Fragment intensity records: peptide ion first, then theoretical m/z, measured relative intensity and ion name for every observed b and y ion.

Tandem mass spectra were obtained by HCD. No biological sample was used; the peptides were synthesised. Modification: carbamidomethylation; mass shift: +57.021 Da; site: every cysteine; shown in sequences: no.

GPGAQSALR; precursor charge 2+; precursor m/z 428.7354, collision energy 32
155.081 ... 270 b2
175.119 ... 280 y1
212.103 ... 250 b3
283.140 ... 80 b4
288.203 ... 40 y2
359.240 ... 70 y3
400.225 ... 250 y8(2+)
446.272 ... 410 y4
574.331 ... 410 y5
645.368 ... 320 y6
702.389 ... 999 y7

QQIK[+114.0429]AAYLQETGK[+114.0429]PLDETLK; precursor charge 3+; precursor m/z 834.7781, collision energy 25
147.113 ... 90 y1
257.124 ... 190 b2
260.197 ... 50 y2
361.245 ... 70 y3
370.208 ... 50 b3
490.287 ... 120 y4
529.298 ... 90 y8(2+)
557.809 ... 50 y9(2+)
608.333 ... 110 y10(2+)
672.854 ... 80 y11(2+)
736.883 ... 100 y12(2+)
793.425 ... 90 y13(2+)
815.451 ... 999 y7
844.442 ... 70 b13(2+)
874.957 ... 130 y14(2+)
910.475 ... 110 y15(2+)
945.994 ... 230 y16(2+)
1057.589 ... 60 y8
1067.063 ... 190 y17(2+)
1114.610 ... 300 y9
1123.605 ... 100 y18(2+)
1215.658 ... 220 y10
1344.701 ... 140 y11
1472.759 ... 80 y12

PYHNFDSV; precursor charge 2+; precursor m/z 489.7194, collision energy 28
118.086 ... 500 y1
205.118 ... 649 y2
256.616 ... 60 b4(2+)
261.123 ... 30 b2
320.145 ... 30 y3
330.150 ... 100 b5(2+)
387.664 ... 999 b6(2+)
398.182 ... 250 b3
431.180 ... 470 b7(2+)
467.214 ... 30 y4
512.225 ... 280 b4
581.257 ... 30 y5
659.294 ... 220 b5
718.315 ... 30 y6
774.321 ... 549 b6
861.353 ... 340 b7
881.379 ... 50 y7

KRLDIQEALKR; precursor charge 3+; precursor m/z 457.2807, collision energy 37
175.119 ... 569 y1
208.653 ... 30 y3(2+)
244.171 ... 90 y4(2+)
257.161 ... 250 b4(2+)
285.203 ... 60 b2
303.214 ... 250 y2
313.703 ... 70 b5(2+)
377.732 ... 20 b6(2+)
398.287 ... 40 b3
416.298 ... 360 y3
442.253 ... 10 b7(2+)
487.335 ... 639 y4
513.314 ... 999 b4
616.378 ... 729 y5
621.370 ... 20 y10(2+)
626.398 ... 210 b5
744.436 ... 170 y6
754.457 ... 100 b6
883.500 ... 40 b7
954.537 ... 20 b8

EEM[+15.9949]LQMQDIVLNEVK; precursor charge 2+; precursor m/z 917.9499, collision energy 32
147.113 ... 217 y1
246.181 ... 239 y2
406.128 ... 543 b3
489.267 ... 434 y4
519.212 ... 109 b4
602.351 ... 695 y5
701.419 ... 434 y6
814.503 ... 195 y7
929.530 ... 261 y8
1057.589 ... 369 y9
1188.629 ... 999 y10
1316.688 ... 261 y11
1429.772 ... 152 y12

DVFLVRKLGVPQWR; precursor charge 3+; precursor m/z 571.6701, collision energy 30
175.119 ... 10 y1
215.103 ... 200 b2
293.658 ... 190 y4(2+)
361.198 ... 20 y2
362.171 ... 100 b3
475.255 ... 20 b4
486.305 ... 30 b8(2+)
489.257 ... 20 y3
570.343 ... 70 y9(2+)
586.310 ... 360 y4
619.878 ... 230 y10(2+)
676.420 ... 380 y11(2+)
685.378 ... 10 y5
742.399 ... 100 y6
749.954 ... 999 y12(2+)
855.484 ... 20 y7
858.520 ... 30 b7
1127.693 ... 30 b10

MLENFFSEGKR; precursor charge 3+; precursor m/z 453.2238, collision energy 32
175.119 ... 230 y1
180.621 ... 20 y3(2+)
245.132 ... 130 b2
288.659 ... 60 y5(2+)
303.214 ... 20 y2
360.235 ... 300 y3
362.193 ... 80 y6(2+)
374.174 ... 20 b3
435.727 ... 110 y7(2+)
488.217 ... 40 b4
489.278 ... 190 y4
492.749 ... 120 y8(2+)
557.270 ... 130 y9(2+)
576.310 ... 999 y5
613.812 ... 90 y10(2+)
635.286 ... 40 b5
723.378 ... 719 y6
870.447 ... 300 y7
984.490 ... 200 y8
1113.532 ... 40 y9

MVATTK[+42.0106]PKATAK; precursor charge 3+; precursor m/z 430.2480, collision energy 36
147.113 ... 270 y1
218.150 ... 100 y2
231.116 ... 150 b2
308.195 ... 10 y6(2+)
319.198 ... 120 y3
390.235 ... 170 y4
393.248 ... 110 y7(2+)
443.771 ... 100 y8(2+)
494.295 ... 90 y9(2+)
518.330 ... 70 y5
529.814 ... 70 y10(2+)
579.348 ... 20 y11(2+)
615.382 ... 999 y6
785.488 ... 150 y7
886.536 ... 130 y8
987.583 ... 50 y9

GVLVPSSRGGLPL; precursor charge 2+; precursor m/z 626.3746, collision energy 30
157.097 ... 60 b2
229.155 ... 180 y2
270.181 ... 669 b3
369.250 ... 90 b4
442.253 ... 200 y9(2+)
491.788 ... 30 y10(2+)
786.447 ... 30 y8
883.500 ... 999 y9
982.568 ... 50 y10
1023.595 ... 80 b11
1095.652 ... 10 y11

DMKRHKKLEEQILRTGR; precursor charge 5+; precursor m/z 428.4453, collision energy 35
175.119 ... 190 y1
232.140 ... 100 y2
245.148 ... 110 y4(2+)
247.075 ... 10 b2
266.139 ... 20 b4(2+)
301.690 ... 679 y5(2+)
333.188 ... 200 y3
334.668 ... 30 b5(2+)
346.539 ... 30 b8(3+)
358.232 ... 999 y6(2+)
389.554 ... 50 b9(3+)
398.716 ... 70 b6(2+)
405.567 ... 10 y10(3+)
422.262 ... 679 y7(2+)
432.568 ... 60 b10(3+)
448.265 ... 50 y11(3+)
462.763 ... 60 b7(2+)
475.254 ... 40 b11(3+)
486.783 ... 380 y8(2+)
489.289 ... 10 y4
490.963 ... 40 y12(3+)
519.305 ... 30 b8(2+)
536.650 ... 40 y13(3+)
551.304 ... 200 y9(2+)
583.827 ... 40 b9(2+)
607.846 ... 170 y10(2+)
631.382 ... 20 y15(3+)
648.348 ... 40 b10(2+)
668.330 ... 10 b5
671.894 ... 60 y11(2+)
712.377 ... 30 b11(2+)
735.941 ... 10 y12(2+)
796.425 ... 20 b6

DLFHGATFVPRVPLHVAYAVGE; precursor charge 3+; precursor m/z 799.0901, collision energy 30
148.060 ... 272 y1
205.082 ... 515 y2
229.118 ... 212 b2
304.150 ... 272 y3
375.187 ... 91 y4
376.187 ... 30 b3
513.246 ... 242 b4
538.251 ... 91 y5
570.267 ... 91 b5
609.288 ... 61 y6
621.325 ... 30 b11(2+)
641.304 ... 121 b6
670.859 ... 91 b12(2+)
775.928 ... 999 b14(2+)
844.457 ... 908 b15(2+)
889.420 ... 61 b8
893.991 ... 393 b16(2+)
913.502 ... 30 y17(2+)
929.510 ... 484 b17(2+)
942.012 ... 182 y18(2+)
988.489 ... 151 b9
1010.542 ... 151 y19(2+)
1011.041 ... 484 b18(2+)
1046.560 ... 393 b19(2+)
1084.076 ... 30 y20(2+)
1096.094 ... 61 b20(2+)
1124.605 ... 61 b21(2+)

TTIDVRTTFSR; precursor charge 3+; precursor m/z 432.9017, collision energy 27
203.103 ... 130 b2
384.212 ... 20 y6(2+)
409.219 ... 10 y3
433.746 ... 999 y7(2+)
491.259 ... 460 y8(2+)
510.267 ... 10 y4
547.801 ... 969 y9(2+)
598.325 ... 450 y10(2+)
611.315 ... 30 y5